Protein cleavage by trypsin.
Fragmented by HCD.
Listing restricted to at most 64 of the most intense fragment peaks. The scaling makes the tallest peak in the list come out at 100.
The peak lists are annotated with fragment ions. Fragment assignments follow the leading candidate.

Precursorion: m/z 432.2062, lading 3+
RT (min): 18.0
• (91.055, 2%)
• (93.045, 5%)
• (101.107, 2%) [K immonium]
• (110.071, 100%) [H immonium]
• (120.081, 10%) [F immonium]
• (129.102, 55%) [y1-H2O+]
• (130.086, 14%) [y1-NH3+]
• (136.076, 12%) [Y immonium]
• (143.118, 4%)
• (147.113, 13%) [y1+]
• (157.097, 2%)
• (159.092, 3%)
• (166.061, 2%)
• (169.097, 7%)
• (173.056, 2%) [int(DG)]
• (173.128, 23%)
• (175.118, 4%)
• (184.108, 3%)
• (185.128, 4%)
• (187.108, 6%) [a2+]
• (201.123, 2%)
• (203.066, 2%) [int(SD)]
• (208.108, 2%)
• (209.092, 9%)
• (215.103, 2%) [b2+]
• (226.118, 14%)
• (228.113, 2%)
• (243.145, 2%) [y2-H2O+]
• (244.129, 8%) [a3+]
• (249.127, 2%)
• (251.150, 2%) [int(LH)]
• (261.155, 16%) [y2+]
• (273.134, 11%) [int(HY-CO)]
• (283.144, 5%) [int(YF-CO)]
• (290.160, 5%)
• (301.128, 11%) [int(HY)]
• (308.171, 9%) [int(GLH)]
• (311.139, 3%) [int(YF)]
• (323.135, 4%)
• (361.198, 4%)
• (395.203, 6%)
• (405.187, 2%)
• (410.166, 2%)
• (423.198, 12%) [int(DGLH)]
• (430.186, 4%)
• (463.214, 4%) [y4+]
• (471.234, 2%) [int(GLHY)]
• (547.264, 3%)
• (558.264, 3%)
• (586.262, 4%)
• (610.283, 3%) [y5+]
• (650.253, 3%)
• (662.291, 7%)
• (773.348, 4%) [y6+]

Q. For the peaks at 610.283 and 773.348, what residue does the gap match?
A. The step is 163.065; tyrosine (Y) has residue mass 163.063 and matches it.

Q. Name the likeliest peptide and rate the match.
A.
* VDGLHYFSDNK | 0.99